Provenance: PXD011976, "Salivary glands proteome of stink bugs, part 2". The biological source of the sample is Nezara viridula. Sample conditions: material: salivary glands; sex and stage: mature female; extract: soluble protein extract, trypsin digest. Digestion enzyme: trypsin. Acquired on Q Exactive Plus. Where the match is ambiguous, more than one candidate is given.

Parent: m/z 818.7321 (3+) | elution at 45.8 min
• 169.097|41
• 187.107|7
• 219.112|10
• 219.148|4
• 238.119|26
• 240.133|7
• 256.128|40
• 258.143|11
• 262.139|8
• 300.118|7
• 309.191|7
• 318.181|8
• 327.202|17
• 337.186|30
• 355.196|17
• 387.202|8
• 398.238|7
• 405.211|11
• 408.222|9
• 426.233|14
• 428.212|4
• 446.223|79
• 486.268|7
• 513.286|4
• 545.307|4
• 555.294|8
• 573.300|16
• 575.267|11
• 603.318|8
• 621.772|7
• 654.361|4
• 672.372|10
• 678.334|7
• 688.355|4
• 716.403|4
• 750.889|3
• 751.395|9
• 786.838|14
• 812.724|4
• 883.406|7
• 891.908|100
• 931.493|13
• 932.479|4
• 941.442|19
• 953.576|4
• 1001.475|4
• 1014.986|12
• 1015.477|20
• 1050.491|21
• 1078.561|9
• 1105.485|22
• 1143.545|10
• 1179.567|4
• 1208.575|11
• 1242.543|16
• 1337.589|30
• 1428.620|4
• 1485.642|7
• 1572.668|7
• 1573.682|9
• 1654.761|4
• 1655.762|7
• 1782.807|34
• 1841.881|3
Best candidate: PASVAFVPISGWHGDNMLEPSDK (very strong)
Mods: none
Molecular formula: C110H164N28O34S
Theoretical neutral mass: 2453.1685 Da
Precursor error: +2.4 ppm
Observed mass: 2453.174 Da
Peptide ends: one end was not made by the enzyme
Fragment ions: y16++ (891.91); y4 (446.22); b2 (169.10); b3 (256.13); y16 (1782.81); b4-H2O (337.19); b3-H2O (238.12); y10 (1105.49); y19++ (1050.49); y17++ (941.44); b4 (355.20); a4 (327.20); b6 (573.30); y11 (1242.54); y14++ (786.84); b5 (426.23); y18++ (1014.99); internal ASV (258.14); internal SVAF (405.21); y5 (575.27); b7 (672.37); internal AF (219.11); y21++ (1143.55); y14 isotope (1573.68); b5-H2O (408.22); internal VAF (318.18); b6-H2O (555.29); y2 (262.14); internal ASV-H2O (240.13); internal SV (187.11); a5 (398.24); y14 (1572.67); internal PISGWH (678.33); y13 (1485.64); internal PSD (300.12); y11++ (621.77); b7-H2O (654.36); y6 (688.36); y4-H2O (428.21); precursor-H2O+++ (812.72); a6 (545.31); y12 (1428.62)